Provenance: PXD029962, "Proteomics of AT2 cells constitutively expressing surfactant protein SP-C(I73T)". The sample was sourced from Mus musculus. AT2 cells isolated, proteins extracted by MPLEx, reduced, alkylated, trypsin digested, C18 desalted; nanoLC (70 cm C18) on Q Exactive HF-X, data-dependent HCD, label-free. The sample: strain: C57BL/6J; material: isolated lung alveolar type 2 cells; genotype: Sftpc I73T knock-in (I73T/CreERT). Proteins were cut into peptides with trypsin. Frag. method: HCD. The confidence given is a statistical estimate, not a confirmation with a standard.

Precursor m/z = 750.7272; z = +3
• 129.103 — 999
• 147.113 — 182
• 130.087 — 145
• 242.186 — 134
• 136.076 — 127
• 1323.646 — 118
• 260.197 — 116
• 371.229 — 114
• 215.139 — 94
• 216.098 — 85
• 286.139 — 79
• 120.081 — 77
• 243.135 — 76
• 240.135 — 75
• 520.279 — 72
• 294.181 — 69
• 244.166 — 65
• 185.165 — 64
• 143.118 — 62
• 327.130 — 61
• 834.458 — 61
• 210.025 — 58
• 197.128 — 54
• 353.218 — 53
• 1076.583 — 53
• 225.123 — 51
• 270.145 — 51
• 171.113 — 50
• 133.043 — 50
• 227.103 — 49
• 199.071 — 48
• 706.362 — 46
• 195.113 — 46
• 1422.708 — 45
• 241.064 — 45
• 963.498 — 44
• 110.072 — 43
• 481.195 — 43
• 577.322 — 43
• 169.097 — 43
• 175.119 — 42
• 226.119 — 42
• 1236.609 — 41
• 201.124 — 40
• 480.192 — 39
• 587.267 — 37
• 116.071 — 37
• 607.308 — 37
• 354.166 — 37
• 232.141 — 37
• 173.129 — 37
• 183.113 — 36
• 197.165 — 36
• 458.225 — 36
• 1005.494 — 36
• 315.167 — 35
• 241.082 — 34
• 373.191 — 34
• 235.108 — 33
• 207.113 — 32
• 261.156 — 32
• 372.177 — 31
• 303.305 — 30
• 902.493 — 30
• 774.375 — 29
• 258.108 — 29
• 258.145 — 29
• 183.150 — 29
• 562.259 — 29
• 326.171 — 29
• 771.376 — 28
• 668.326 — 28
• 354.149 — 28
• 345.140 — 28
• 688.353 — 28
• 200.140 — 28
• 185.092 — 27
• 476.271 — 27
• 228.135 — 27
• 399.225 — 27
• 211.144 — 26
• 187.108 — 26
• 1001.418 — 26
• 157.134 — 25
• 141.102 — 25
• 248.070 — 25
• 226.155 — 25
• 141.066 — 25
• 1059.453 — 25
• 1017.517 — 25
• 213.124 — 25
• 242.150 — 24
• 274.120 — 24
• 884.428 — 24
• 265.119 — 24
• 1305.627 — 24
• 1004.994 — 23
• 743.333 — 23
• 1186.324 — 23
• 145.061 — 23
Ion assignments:
ion	m/z
y1-18	129.103
y1-17	130.087
imm C(cam)	133.043
y1	147.113
b2	242.186
y2	260.197
int(SQV)	315.167
int(ESQ-18)	327.130
int(ESQ)	345.140
b3-18	353.218
int(ELE-18)	354.166
b3	371.229
int(ELE)	372.177
int(LESQ)	458.225
y4	476.271
y5	577.322
y6-18	688.353
y6	706.362
y7	834.458
y8	963.498
y17(2+)	1004.994
y17(2+) isotope	1005.494
y9	1076.583
y10	1236.609
y11-18	1305.627
y11	1323.646
y12	1422.708
Assignment: LKELESQVSC[Carbamidomethyl]LEKETSELK
Conf.: 99%
Formula: C95H164N24O36S
Calculated monoisotopic mass: 2249.1461 Da
Precursor mass error: +6.1 ppm
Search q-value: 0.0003
Protein match: Ribosome-binding protein 1 (Rrbp1, Q99PL5)
Observed mass: 2249.160 Da